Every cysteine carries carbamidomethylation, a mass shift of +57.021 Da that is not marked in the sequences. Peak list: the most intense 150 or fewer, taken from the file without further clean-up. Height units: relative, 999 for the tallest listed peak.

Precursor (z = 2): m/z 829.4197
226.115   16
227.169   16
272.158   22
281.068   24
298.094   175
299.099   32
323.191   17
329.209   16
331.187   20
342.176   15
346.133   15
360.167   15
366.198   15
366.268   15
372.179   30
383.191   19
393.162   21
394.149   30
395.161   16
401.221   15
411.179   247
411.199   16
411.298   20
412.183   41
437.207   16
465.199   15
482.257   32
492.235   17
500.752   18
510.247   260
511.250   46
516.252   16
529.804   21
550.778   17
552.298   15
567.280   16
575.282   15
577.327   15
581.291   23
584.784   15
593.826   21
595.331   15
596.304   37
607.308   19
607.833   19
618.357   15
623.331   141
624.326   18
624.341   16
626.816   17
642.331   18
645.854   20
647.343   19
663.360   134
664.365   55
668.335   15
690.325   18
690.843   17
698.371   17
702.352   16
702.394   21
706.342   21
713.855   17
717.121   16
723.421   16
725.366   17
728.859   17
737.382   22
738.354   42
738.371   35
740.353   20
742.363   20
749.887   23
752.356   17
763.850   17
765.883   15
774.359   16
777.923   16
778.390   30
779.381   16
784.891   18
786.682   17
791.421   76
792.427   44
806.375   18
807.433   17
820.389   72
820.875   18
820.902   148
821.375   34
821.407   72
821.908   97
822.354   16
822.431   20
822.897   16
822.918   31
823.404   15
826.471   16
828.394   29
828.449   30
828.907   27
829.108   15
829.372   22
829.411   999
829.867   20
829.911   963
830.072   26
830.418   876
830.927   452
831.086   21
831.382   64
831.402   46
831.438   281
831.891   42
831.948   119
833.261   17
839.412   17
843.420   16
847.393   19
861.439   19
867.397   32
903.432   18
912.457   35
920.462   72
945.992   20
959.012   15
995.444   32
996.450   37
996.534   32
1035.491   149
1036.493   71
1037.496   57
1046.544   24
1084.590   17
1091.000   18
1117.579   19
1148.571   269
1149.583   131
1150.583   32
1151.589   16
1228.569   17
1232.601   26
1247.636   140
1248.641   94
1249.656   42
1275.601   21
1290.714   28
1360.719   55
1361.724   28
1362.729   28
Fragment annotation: b2 = 298.094 | b2 iso1 = 299.099 | b3-H2O = 393.162 | b3 = 411.179 | b3 iso1 = 412.183 | b4-H2O = 492.235 | b4 = 510.247 | b4 iso1 = 511.250 | b5 = 623.331 | y10(2+) = 624.326 | y5 = 663.360 | y5 iso1 = 664.365 | b6 = 738.354 | b12(2+) = 742.363 | y6 = 791.421 | y6 iso1 = 792.427 | parent-NH3(2+) = 820.902 | parent-NH3(2+) iso1 = 821.407 | parent-NH3(2+) iso2 = 821.908 | parent(2+) = 829.411 | parent(2+) iso1 = 829.911 | parent(2+) iso2 = 830.418 | parent(2+) iso3 = 830.927 | b7 = 867.397 | y7-NH3 = 903.432 | y7 = 920.462 | b8 = 995.444 | b8 iso1 = 996.450 | y8 = 1035.491 | y8 iso1 = 1036.493 | y8 iso2 = 1037.496 | y9 = 1148.571 | y9 iso1 = 1149.583 | y9 iso2 = 1150.583 | y9 iso3 = 1151.589 | y10 = 1247.636 | y10 iso1 = 1248.641 | y11 = 1360.719 | y11 iso1 = 1361.724 | y11 iso2 = 1362.729
Rank 1: CHLVIDEQPLMFR
Posterior probability: 99%
Elemental formula: C73H116N20O20S2 | Error: +8.0 ppm | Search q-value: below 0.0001 | Organism: Homo sapiens | Residues the ladder does not order: C1-H2, P9-F12

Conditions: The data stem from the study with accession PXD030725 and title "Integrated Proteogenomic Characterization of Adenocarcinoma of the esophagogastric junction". Source species: Homo sapiens. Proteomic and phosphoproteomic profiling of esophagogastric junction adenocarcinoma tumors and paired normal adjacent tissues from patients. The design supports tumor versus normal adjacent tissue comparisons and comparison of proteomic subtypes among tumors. Peptides were produced with trypsin as the protease. The mass spectrometer used for acquisition was autoflex.